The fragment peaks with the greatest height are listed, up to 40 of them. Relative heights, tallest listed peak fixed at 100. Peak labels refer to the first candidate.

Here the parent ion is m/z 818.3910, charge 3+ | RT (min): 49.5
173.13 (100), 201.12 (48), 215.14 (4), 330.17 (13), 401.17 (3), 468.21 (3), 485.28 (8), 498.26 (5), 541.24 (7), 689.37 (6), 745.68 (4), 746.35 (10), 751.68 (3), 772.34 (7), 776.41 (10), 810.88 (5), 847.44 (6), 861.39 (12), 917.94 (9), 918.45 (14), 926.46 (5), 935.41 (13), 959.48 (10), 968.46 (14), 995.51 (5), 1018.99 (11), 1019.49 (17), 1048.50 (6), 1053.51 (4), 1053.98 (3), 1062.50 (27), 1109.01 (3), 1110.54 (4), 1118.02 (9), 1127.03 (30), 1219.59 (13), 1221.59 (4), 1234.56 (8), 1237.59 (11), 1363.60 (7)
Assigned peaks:
541.24: y5
772.34: y7 +CK
935.41: y8 +Y
468.21: y8++
1048.50: y9 +I
1234.56: y11 +GE
1363.60: y12 +E
746.35: y13++ +K
810.88: y14++ +E
861.39: y15++ +T
917.94: y16++ +L
968.46: y17++ +T
1018.99: y18++ +T
1062.50: y19++ +S
1127.03: y20++ +E
751.68: y20+++
201.12: b2 +SL
330.17: b3 +E
1219.59: b11
1053.51: y19-H2O++
1053.98: y19-NH3++
1118.02: y20-H2O++
173.13: a2
215.14: int(TL)
1019.49: y18++ isotope
Ranking:
#1 SLESTTLTEKEGEIYCKGCYAK - secure, 99%
Elemental formula: C105H169N25O38S2 | Intensity explained: 80% | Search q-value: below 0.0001 | From protein: Cysteine and glycine-rich protein 2 (CSRP2, Q16527) | Taxon: Homo sapiens | Stretches of unproven order: S1-L2, G12-E13, C16-K17, G18-K22

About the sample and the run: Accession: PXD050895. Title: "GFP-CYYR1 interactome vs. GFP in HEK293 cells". Sample source (organism): Homo sapiens. The study asks which proteins interact with the previously uncharacterised protein CYYR1. HEK293 cells were transfected with GFP-CYYR1 or GFP alone, and lysates were purified on GFP-Trap resin and compared by label-free quantitative proteomics, with five biological replicates per condition. Sample details: strain: HEK293; material: cell lysate; extract: GFP-Trap affinity pull-down. Digestion enzyme: trypsin. Acquired on Q Exactive HF-X with HCD.